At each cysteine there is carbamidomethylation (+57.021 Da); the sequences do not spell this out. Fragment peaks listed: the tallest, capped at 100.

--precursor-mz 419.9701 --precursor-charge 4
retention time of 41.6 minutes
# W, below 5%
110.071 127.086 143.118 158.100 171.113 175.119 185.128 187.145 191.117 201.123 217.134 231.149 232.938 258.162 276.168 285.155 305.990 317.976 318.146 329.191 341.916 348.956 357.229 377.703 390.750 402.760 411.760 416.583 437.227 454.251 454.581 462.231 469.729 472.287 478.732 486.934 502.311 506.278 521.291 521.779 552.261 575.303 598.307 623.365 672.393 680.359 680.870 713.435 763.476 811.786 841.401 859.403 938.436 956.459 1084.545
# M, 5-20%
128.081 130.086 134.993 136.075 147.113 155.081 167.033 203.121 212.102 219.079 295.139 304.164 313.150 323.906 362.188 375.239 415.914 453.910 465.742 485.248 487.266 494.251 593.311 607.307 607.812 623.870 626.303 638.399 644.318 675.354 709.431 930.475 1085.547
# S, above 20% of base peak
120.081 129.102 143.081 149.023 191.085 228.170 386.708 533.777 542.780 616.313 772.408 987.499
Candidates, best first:
#1 SMVKFPGGTPGRWEK - 0.99
Molecular formula: C76H117N21O20S
Theoretical neutral mass: 1675.8504 Da
Explained intensity: 63%
Taxon: Homo sapiens
Neutral mass: 1675.851 Da
Order taken from the database: S1-M2, G11-R12, W13-E14
Identified fragments: 147.113 (y1), 462.231 (y3), 675.354 (y5), 772.408 (y6), 386.708 (y6(2+)), 437.227 (y7(2+)), 930.475 (y8), 465.742 (y8(2+)), 987.499 (y9), 494.251 (y9(2+)), 1084.545 (y10), 542.780 (y10(2+)), 362.188 (y10(3+)), 616.313 (y11(2+)), 680.359 (y12(2+)), 453.910 (y12(3+)), 486.934 (y13(3+)), 219.079 (b2), 318.146 (b3), 593.311 (b5), 129.102 (y1-H2O), 130.086 (y1-NH3), 377.703 (y6-H2O(2+)), 485.248 (y9-H2O(2+)), 533.777 (y10-H2O(2+)), 607.307 (y11-H2O(2+)), 575.303 (b5-H2O), 191.085 (a2), 127.086 (int PG-CO), 155.081 (int PG), 212.102 (int PGG), 228.170 (int VK), 276.168 (int KF), 313.150 (int PGGT), 375.239 (int VKF), 472.287 (int VKFP), 506.278 (int MVKF), 626.303 (int PGRWE), 120.081 (immonium F), 607.812 (y11-H2O(2+)+i)

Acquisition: In terms of species, the sample is from Homo sapiens. Cleavage enzyme: trypsin. The experiment used HCD for fragmentation.